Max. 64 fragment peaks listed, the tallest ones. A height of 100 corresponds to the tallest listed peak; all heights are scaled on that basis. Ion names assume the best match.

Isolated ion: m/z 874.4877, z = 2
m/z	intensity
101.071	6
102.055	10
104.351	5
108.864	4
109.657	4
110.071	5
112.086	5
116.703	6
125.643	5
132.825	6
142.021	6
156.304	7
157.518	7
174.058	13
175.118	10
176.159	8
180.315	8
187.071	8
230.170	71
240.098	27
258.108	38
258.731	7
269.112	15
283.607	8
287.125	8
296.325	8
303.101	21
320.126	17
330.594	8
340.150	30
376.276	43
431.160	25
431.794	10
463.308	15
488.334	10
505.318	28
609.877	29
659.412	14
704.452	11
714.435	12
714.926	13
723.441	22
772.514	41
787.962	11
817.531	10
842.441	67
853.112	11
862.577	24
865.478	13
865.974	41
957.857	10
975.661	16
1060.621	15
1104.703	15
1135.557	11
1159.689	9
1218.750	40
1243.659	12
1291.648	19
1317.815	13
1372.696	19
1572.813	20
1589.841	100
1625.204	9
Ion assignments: y(1) at 376.276 | y(2) at 505.318 | y(3) at 862.577 | y(4) at 975.661 | y(5) at 1104.703 | y(6) at 1218.750 | y(6)²⁺ at 609.877 | y(7) at 1317.815 | y(7)²⁺ at 659.412 | y(8)²⁺ at 723.441 | y(9)²⁺ at 787.962 | b(1) at 174.058 | b(2) at 303.101 | b(3) at 431.160 | b(8) at 1243.659 | b(9) at 1372.696 | y(8)-H2O²⁺ at 714.435 | y(8)-NH3²⁺ at 714.926 | precursor-H2O²⁺ at 865.478 | precursor-NH3²⁺ at 865.974 | Q immonium at 101.071 | E immonium at 102.055 | cleaved tag at 230.170
Rank 1: (ac)-MEQVNELK(tmt)EK(tmt)
Probability: 0.99
Other contenders: -
PTMs: acetylation on the N-terminus, a TMT 6/10/11-plex tag on K8 and a TMT 6/10/11-plex tag on K10 | Molecular formula: C70[13C]8H132N16[15N]2O24S | Share of listed intensity explained: 45% | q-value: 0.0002 | Observed mass: 1746.961 Da | Order taken from the database: none

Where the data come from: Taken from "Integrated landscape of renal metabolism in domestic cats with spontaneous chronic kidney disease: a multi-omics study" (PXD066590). The sample under study is from Felis catus. Conditions of this sample: material: kidney cortex. Enzymatic digestion was performed using trypsin. Which instrument? Orbitrap Fusion Lumos.